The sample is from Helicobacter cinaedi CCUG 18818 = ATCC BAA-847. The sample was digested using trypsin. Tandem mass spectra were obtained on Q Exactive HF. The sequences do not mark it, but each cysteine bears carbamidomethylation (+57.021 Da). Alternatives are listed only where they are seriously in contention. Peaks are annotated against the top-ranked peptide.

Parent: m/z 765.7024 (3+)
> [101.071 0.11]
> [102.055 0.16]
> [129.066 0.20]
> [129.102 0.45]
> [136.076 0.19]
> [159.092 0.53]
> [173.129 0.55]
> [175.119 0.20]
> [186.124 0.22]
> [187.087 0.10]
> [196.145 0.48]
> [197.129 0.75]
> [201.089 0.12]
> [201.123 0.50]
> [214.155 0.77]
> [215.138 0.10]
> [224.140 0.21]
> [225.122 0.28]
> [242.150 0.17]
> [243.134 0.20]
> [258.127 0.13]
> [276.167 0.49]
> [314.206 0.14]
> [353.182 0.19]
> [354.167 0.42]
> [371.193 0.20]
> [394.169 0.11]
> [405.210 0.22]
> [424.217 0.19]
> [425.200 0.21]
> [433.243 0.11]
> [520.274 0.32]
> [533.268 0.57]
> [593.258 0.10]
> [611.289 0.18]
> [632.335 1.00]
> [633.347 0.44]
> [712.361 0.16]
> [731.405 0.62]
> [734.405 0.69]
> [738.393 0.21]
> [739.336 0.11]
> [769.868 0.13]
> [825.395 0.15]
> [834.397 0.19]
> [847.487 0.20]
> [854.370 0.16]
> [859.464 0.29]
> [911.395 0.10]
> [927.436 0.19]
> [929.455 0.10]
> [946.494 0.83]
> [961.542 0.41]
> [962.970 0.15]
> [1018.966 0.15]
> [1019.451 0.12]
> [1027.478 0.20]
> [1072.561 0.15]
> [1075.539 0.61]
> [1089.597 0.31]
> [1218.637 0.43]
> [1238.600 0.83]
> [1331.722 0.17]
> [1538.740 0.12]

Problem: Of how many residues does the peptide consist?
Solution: Residue count: 19.

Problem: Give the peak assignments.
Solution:
175.119 y(1) +R
276.167 y(2) +T
405.210 y(3) +E
533.268 y(4) +Q
632.335 y(5) +V
731.405 y(6) +V
859.464 y(7) +Q
946.494 y(8) +S
1075.539 y(9) +E
1238.600 y(10) +Y
712.361 y(12)^2+ +GK
1538.740 y(13) +D
769.868 y(13)^2+
834.397 y(14)^2+ +E
927.436 y(15)^2+ +W
1027.478 y(17)^2+ +EA
242.150 b(2) +QI
371.193 b(3) +E
825.395 y(14)-H2O^2+
1018.966 y(17)-NH3^2+
224.140 b(2)-H2O
225.122 b(2)-NH3
353.182 b(3)-H2O
354.167 b(3)-NH3
424.217 b(4)-H2O
425.200 b(4)-NH3
739.336 b(6)-H2O
854.370 b(7)-H2O
911.395 b(8)-H2O
101.071 a(1)
214.155 a(2)
186.124 GK internal
201.089 EA internal
215.138 IE-CO internal
243.134 IE internal
102.055 E immonium
136.076 Y immonium
159.092 W immonium

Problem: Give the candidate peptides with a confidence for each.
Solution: QIEAWEDGKYESQVVQETR
Certainty: 0.99

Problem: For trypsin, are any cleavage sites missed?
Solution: Number missed: 1, directly after K9.

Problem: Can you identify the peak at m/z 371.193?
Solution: That peak, m/z 371.193, is b(3): the first 3 residues (QIE), charge 1+.

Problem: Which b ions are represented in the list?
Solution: b2 and b3.